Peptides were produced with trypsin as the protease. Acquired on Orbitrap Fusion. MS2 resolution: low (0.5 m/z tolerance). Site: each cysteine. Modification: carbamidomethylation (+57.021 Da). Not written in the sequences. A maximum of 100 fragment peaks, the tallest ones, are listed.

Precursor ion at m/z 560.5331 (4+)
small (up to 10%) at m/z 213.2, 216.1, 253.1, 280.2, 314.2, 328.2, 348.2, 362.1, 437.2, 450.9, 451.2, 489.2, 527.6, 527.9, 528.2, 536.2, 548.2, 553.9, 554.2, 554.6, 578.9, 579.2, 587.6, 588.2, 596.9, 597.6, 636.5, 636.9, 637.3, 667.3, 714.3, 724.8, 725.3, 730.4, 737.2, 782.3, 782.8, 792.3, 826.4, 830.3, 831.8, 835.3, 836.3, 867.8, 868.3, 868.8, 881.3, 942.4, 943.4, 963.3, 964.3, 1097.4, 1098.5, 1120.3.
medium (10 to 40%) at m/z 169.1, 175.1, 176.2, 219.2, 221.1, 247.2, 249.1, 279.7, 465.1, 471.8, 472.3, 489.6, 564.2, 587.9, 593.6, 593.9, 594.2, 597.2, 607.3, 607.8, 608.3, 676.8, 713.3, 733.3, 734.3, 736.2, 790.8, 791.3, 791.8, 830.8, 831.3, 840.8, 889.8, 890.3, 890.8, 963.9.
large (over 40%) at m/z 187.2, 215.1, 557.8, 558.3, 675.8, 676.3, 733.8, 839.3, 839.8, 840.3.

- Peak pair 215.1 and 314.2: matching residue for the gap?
  The observed gap, 99.1, agrees with the residue mass of valine (V), 99.1.

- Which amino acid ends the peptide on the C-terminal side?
  The residue is arginine (R).

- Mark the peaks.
  m/z 175.1: y1
m/z 558.3: y4
m/z 279.7: y4++
m/z 730.4: y6
m/z 942.4: y8
m/z 471.8: y8++
m/z 557.8: y10++
m/z 607.3: y11++
m/z 676.3: y12++
m/z 733.8: y13++
m/z 489.6: y13+++
m/z 791.3: y14++
m/z 527.9: y14+++
m/z 839.8: y15++
m/z 890.3: y16++
m/z 593.9: y16+++
m/z 963.9: y17++
m/z 215.1: b2
m/z 314.2: b3
m/z 713.3: y6-NH3
m/z 826.4: y7-NH3
m/z 187.2: a2
m/z 714.3: y6-NH3 isotope
m/z 943.4: y8 isotope

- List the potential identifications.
  VDVFTPDDHVGDVIGDLNRR (confidence 0.99)

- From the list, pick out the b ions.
  b2 and b3.

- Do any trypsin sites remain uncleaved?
  Yes, 1; the enzyme did not cut after R19.